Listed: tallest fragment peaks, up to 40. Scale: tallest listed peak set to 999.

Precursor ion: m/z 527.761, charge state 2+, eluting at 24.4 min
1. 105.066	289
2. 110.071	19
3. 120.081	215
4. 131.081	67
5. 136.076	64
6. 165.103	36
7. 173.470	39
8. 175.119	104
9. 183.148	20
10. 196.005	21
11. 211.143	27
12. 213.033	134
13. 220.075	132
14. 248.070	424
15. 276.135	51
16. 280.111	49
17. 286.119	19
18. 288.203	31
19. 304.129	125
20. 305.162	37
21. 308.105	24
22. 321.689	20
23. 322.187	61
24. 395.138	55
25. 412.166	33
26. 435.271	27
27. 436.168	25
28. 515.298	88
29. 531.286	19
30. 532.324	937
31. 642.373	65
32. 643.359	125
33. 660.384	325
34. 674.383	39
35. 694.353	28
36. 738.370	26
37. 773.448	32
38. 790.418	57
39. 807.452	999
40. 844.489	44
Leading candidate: SC(cam)FQPLFR, probability 99%
Modifications: carbamidomethylation on C2
Theoretical neutral mass: 1053.5066 Da
Share of listed intensity explained: 77%
Bond coverage: 6 of 7
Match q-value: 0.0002
Residues the ladder does not order: S1-C2
Ions assigned:
1. 105.066	289 unassigned
2. 110.071	19 unassigned
3. 120.081	215 imm. F
4. 131.081	67 unassigned
5. 136.076	64 unassigned
6. 165.103	36 unassigned
7. 173.470	39 unassigned
8. 175.119	104 y1
9. 183.148	20 int(PL-CO)
10. 196.005	21 unassigned
11. 211.143	27 int(PL)
12. 213.033	134 unassigned
13. 220.075	132 a2
14. 248.070	424 b2
15. 276.135	51 int(FQ)
16. 280.111	49 int(C(cam)F-CO)
17. 286.119	19 unassigned
18. 288.203	31 unassigned
19. 304.129	125 unassigned
20. 305.162	37 y2-NH3
21. 308.105	24 int(C(cam)F)
22. 321.689	20 unassigned
23. 322.187	61 y2
24. 395.138	55 b3
25. 412.166	33 unassigned
26. 435.271	27 y3
27. 436.168	25 int(C(cam)FQ)
28. 515.298	88 y4-NH3
29. 531.286	19 unassigned
30. 532.324	937 y4
31. 642.373	65 unassigned
32. 643.359	125 y5-NH3
33. 660.384	325 y5
34. 674.383	39 unassigned
35. 694.353	28 unassigned
36. 738.370	26 unassigned
37. 773.448	32 unassigned
38. 790.418	57 y6-NH3
39. 807.452	999 y6
40. 844.489	44 unassigned

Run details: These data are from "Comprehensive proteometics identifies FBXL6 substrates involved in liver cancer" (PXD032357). Biological source: Mus musculus. The sample: material: liver tissue; health: tumour-adjacent tissue. Digestion enzyme: trypsin. Mass spectrometer Orbitrap Fusion, fragmentation HCD.